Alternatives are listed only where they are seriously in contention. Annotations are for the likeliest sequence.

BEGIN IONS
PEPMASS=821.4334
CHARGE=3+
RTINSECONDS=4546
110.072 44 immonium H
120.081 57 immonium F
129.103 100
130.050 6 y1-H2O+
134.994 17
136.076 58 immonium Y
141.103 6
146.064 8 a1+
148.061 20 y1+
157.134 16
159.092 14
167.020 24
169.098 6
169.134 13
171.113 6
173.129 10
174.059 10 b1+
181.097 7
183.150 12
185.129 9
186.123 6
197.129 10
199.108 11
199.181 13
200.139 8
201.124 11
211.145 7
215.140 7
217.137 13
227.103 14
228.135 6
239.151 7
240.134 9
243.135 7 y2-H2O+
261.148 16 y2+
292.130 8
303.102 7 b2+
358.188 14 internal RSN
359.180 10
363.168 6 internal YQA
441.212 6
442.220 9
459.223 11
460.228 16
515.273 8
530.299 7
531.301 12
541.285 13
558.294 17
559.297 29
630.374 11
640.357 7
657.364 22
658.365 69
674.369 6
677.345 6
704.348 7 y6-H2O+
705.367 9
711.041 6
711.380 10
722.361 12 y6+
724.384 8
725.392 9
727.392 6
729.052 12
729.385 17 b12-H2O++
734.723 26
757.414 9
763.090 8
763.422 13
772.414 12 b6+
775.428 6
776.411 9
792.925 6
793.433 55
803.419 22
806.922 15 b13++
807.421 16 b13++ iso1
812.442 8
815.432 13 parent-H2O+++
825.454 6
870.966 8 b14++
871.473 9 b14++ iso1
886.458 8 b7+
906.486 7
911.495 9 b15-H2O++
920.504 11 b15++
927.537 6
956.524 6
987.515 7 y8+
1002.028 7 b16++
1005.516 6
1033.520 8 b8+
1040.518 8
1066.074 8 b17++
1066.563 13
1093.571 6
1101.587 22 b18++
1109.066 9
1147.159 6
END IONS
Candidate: [Acetyl]-MEIIRSNFKSNLHKVYQAIE
Conf.: 0.99
Other possibilities: none in contention
Modifications: acetylation on the N-terminus; Monoisotopic mass: 2461.2788 Da; Matched intensity: 33%; Bond coverage: 13 of 19; Organism: Homo sapiens; Measured neutral mass: 2461.278 Da

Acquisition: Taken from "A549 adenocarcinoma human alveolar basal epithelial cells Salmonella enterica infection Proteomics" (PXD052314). Organisms in this study: Escherichia coli and Homo sapiens. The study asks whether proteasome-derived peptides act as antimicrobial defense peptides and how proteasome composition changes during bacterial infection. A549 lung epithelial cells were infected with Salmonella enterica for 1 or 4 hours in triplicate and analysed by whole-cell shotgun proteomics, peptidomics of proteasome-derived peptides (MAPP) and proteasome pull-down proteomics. Conditions of this sample: strain: A549; material: cells. Digestion: none; peptides measured without protease treatment. The spectra come from Orbitrap Exploris 480, and fragmentation was by HCD.